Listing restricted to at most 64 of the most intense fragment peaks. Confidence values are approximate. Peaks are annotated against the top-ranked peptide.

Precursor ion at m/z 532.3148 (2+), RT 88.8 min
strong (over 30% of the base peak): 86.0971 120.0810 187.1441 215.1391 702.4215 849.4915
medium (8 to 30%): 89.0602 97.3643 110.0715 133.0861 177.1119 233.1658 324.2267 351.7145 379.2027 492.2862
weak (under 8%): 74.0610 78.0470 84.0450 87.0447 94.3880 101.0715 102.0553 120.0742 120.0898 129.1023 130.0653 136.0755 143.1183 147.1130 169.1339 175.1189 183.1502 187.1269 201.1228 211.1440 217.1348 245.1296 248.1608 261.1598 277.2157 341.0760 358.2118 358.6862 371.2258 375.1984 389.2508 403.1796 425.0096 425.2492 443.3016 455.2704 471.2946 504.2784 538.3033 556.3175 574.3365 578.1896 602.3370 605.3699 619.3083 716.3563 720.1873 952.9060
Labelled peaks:
147.1130 y1
248.1608 y2
379.2027 y3
492.2862 y4
605.3699 y5
702.4215 y6
351.7145 y6++
849.4915 y7
425.2492 y7++
215.1391 b2
129.1023 y1-H2O
74.0610 a1
187.1441 a2
183.1502 PL-CO internal
211.1440 PL internal
217.1348 FP-CO internal
233.1658 LF-CO internal
245.1296 FP internal
261.1598 LF internal
324.2267 PLL internal
358.2118 LFP internal
455.2704 PLLM internal
471.2946 LFPL internal
556.3175 PLLMT internal
86.0971 imm L/I
120.0810 imm F
Best candidate: TLFPLLMTK
Probability correct: 0.99
Precursor error: +0.3 ppm
Explained intensity: 72%
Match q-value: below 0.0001
Species: Paracoccus denitrificans
Precursor neutral mass: 1062.615 Da

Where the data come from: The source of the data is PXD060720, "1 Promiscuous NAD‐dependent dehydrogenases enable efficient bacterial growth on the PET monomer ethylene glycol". The sample analysed here came from Paracoccus denitrificans SD1. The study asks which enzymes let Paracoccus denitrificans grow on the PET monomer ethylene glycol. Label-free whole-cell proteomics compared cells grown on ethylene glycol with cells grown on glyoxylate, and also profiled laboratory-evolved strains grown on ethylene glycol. The sample: material: cells. The sample was digested using trypsin. The peptide ions were fragmented by HCD; the mass spectrometer was Orbitrap Exploris 480.